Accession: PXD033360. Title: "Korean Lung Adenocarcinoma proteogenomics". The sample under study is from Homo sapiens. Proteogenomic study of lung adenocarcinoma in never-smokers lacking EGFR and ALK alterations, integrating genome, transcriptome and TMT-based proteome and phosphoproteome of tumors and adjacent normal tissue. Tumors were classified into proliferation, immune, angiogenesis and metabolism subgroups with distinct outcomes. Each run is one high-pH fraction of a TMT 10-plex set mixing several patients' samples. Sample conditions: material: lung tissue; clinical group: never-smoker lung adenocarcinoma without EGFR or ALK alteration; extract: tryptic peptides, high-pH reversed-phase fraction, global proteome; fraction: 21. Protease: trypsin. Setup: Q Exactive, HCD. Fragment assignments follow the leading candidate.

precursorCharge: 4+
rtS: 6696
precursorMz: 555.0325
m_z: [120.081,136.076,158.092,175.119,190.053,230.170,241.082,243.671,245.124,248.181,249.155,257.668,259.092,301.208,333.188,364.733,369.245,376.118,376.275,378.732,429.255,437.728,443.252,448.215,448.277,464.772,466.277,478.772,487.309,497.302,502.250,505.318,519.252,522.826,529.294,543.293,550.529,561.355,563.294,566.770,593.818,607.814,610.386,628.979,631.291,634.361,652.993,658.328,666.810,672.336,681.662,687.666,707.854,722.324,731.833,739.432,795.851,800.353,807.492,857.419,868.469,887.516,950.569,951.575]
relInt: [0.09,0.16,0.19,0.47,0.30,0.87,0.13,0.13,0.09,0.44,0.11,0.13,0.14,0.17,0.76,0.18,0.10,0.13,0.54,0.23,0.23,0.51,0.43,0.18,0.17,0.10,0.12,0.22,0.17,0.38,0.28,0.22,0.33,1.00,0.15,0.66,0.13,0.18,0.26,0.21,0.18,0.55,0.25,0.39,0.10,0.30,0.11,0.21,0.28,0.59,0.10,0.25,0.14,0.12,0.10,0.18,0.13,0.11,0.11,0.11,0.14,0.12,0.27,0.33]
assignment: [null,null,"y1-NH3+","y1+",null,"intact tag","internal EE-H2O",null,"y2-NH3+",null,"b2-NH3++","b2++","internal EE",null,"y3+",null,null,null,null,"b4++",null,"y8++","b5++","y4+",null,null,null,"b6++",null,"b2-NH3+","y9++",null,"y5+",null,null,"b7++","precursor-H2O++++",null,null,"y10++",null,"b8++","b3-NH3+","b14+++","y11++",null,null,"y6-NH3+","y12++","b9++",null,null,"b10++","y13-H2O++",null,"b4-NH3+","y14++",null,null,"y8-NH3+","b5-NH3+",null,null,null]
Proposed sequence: (+229.16)-RQLEEAEEEAQRAN(+0.98)ASR, probability 0.98
Theoretical neutral mass: 2216.0984 Da | Explained intensity: 59% | Organism: Homo sapiens | Order taken from the database: R1-Q2, Q11-R12, A15-S16